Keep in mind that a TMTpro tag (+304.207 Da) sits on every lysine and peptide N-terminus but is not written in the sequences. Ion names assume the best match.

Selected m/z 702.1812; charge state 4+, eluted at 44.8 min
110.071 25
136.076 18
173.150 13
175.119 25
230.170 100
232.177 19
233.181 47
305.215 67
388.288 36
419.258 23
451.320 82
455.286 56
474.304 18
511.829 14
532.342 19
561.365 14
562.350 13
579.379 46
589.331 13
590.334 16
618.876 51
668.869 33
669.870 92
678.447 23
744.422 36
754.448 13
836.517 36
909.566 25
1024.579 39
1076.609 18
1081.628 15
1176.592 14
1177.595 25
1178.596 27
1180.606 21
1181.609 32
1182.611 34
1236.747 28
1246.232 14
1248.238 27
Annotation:
  451.32 y1
  579.38 y2
  678.45 y3
  836.52 y5
  1024.58 y7
  909.57 b3
  455.29 b3++
  511.83 b4++
  561.37 b5++
  1236.75 b6
  618.88 b6++
  562.35 y2-NH3
  305.22 intact tag
Peptide call: KGDIVDIKGMGTVQK
Confidence in the match: 99%
Modified residues: only the fixed ones
Elemental formula: C100[13C]28H221N23[15N]8O34S
Precursor error: +0.6 ppm
Explained intensity: 39%
Cleavages seen: 9 of 14
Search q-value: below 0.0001
From protein: Large ribosomal subunit protein eL21 (RPL21, P46778)
Position in protein: 36-50
Measured neutral mass: 2804.696 Da
Stretches of unproven order: K1-D3, I7-K8, G9-M10, G11-T12

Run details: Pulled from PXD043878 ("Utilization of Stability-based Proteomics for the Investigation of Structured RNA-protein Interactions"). Sampled organism(s): Homo sapiens. Sample details: strain: LNCaP; material: nuclear lysate. Digested with trypsin. Acquired on Orbitrap Exploris 480 with HCD.